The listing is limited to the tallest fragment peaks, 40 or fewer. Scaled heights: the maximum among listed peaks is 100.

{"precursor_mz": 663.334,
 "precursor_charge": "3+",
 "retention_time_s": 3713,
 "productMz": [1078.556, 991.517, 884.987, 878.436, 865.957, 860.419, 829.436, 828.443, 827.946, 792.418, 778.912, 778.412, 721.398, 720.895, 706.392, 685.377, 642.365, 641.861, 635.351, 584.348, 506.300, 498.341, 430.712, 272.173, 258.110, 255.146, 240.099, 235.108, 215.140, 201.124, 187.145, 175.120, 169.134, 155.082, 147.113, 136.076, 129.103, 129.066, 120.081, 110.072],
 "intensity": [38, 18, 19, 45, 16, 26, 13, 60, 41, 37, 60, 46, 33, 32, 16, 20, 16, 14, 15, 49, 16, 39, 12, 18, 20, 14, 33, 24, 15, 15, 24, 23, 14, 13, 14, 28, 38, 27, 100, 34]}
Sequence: EQFPGTHISLGDAEAIFR
ID confidence: confident
Elemental formula: C89H134N24O28 | Calculated monoisotopic mass: 1986.9799 Da | Share of listed intensity explained: 40% | Bond coverage: 9 of 17 | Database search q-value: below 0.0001 | Precursor neutral mass: 1986.980 Da | Stretches of unproven order: E1-Q2, P4-I8, G11-D12, A15-F17
Fragment matches: imm(H) 110.072 | imm(F) 120.081 | y1 175.120 | b2-H2O 240.099 | b2 258.110 | y8-H2O²⁺ 430.712 | y4 506.300 | y5 635.351 | y6 706.392 | y15²⁺ 792.418 | y8-H2O 860.419 | y16²⁺ 865.957 | y8 878.436 | y9 991.517 | y10 1078.556

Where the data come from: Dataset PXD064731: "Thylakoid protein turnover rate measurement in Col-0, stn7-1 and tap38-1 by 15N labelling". The sample is from Arabidopsis thaliana. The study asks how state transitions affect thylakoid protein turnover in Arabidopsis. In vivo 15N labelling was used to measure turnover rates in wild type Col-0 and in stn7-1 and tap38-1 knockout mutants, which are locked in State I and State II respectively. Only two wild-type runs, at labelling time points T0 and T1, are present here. Conditions of this sample: strain: Col-0; genotype: wild type; treatment: 15N metabolic labelling. Digestion protease: trypsin. Recorded with HCD fragmentation (instrument: Orbitrap Exploris 240).